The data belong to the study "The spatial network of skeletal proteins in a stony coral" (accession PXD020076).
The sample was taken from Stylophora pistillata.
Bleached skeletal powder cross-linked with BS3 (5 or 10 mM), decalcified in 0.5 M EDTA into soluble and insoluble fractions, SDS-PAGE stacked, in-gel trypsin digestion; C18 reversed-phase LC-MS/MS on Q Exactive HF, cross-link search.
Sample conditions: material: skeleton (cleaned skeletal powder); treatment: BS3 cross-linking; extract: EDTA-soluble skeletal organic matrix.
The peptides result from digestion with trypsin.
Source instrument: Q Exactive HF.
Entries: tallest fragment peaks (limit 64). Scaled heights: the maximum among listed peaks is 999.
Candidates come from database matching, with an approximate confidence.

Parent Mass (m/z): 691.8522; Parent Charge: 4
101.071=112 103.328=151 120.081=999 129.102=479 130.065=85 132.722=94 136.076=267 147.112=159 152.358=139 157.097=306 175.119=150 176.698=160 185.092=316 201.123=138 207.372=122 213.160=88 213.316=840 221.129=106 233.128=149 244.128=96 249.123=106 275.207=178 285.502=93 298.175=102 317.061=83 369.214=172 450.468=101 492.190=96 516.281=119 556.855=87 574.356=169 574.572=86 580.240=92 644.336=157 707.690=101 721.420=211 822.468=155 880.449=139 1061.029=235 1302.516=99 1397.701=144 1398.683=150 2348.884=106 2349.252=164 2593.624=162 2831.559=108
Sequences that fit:
  SPLAFQPYTFSKPDSEFTFAIDKK [99%]
Elemental formula: C131H190N28O38
Theoretical neutral mass: 2763.3796 Da
Mass error: +0.0 ppm
Intensity explained: 58%
Bonds covered: 12 of 23
Observed mass: 2763.380 Da
What each peak is:
101.071=112[imm. Q] 103.328=151[unassigned] 120.081=999[imm. F] 129.102=479[y(1)-H2O] 130.065=85[unassigned] 132.722=94[unassigned] 136.076=267[imm. Y] 147.112=159[y(1)] 152.358=139[unassigned] 157.097=306[a(2)] 175.119=150[unassigned] 176.698=160[unassigned] 185.092=316[b(2)] 201.123=138[unassigned] 207.372=122[unassigned] 213.160=88[unassigned] 213.316=840[unassigned] 221.129=106[internal TF-CO] 233.128=149[unassigned] 244.128=96[internal DK] 249.123=106[internal TF] 275.207=178[y(2)] 285.502=93[unassigned] 298.175=102[b(3)] 317.061=83[unassigned] 369.214=172[b(4)] 450.468=101[unassigned] 492.190=96[unassigned] 516.281=119[b(5)] 556.855=87[unassigned] 574.356=169[y(5)] 574.572=86[unassigned] 580.240=92[unassigned] 644.336=157[b(6)] 707.690=101[y(18)^3] 721.420=211[y(6)] 822.468=155[y(7)] 880.449=139[y(15)^2] 1061.029=235[y(18)^2] 1302.516=99[unassigned] 1397.701=144[y(12)] 1398.683=150[unassigned] 2348.884=106[unassigned] 2349.252=164[unassigned] 2593.624=162[unassigned] 2831.559=108[unassigned]